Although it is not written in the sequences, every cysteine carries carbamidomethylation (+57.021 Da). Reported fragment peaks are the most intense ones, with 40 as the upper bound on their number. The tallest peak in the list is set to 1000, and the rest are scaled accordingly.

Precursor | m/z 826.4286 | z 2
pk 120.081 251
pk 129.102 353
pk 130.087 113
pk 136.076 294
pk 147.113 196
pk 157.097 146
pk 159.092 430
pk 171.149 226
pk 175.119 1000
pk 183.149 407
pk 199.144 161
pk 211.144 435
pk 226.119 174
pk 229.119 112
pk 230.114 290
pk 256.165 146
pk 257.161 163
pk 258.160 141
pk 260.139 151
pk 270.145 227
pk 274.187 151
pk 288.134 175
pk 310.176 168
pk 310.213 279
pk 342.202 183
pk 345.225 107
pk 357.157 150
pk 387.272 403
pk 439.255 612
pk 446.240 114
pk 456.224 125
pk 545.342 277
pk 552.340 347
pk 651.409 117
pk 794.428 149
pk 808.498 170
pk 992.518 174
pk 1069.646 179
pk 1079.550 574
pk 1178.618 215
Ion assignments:
175.12,y1
274.19,y2
345.23,y3
545.34,y5
992.52,y9
1079.55,y10
1178.62,y11
257.16,y2-17
270.15,b3-18
456.22,b4-18
120.08,immonium F
159.09,immonium W
Match: VSTWVSGQFDSIAVR
Confidence: 0.99
Could also be: none found
Modified residues: none | Elemental formula: C74H114N20O23 | Monoisotopic mass: 1650.8366 Da | Precursor mass error: +3.7 ppm | Explained intensity: 37% | Organism: Vibrio anguillarum

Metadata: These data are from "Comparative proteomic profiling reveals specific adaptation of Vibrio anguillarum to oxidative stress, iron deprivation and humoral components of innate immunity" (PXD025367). organism=Vibrio anguillarum. The study examines how the fish pathogen Vibrio anguillarum adapts its proteome to conditions mimicking vibriosis: growth phase, oxidative stress, iron limitation and exposure to salmon serum (complement). Cell pellets and secretomes were profiled by label-free proteomics. Proteolysis: trypsin. Peptides were fragmented with HCD and the spectra were recorded on Q Exactive.